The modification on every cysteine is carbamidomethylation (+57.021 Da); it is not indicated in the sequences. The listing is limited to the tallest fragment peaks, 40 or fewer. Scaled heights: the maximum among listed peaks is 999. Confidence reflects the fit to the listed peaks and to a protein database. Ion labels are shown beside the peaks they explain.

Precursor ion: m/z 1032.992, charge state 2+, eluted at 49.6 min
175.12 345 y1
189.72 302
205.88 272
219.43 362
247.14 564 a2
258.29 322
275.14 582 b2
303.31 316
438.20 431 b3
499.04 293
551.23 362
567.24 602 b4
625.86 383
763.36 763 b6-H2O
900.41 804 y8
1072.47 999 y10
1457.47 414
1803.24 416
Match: [Delta:H(2)C(2)]-TFYEITIVGDGSSPYSFR 40% / none of these 60%
Observed mass: 2063.969 Da

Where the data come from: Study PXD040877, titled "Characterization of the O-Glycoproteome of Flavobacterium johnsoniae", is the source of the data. This one is from Flavobacterium johnsoniae UW101. Conditions of this sample: strain: UW101; material: soluble fraction; extract: SDS-PAGE gel bands, trypsin digest. The digest was prepared with trypsin. The instrument was Orbitrap Fusion Lumos.